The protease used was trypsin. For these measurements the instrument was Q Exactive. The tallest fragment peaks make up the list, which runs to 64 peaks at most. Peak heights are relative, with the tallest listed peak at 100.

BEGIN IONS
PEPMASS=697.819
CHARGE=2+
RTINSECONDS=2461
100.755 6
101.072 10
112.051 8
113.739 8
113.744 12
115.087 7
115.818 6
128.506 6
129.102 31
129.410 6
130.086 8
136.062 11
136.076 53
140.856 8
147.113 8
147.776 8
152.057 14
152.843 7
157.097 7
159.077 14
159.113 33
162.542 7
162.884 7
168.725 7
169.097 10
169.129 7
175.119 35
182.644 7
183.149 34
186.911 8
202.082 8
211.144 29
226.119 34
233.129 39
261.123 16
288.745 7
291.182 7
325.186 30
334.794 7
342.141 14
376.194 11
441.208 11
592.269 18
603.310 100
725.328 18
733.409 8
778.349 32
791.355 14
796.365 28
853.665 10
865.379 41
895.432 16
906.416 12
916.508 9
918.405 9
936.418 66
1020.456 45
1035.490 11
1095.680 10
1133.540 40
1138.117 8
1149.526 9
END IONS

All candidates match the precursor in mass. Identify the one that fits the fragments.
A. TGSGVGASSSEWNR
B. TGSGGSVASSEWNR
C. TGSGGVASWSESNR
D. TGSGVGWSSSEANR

TGSGGVASWSESNR, candidate C.

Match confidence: near certain
Ions assigned:
175.119  y(1)
376.194  y(3)
592.269  y(5)
778.349  y(6)
865.379  y(7)
936.418  y(8)
1035.490  y(9)
1149.526  y(11)
159.077  b(2)
918.405  y(8)-H2O
342.141  b(5)-H2O
441.208  b(6)-H2O
202.082  internal GSG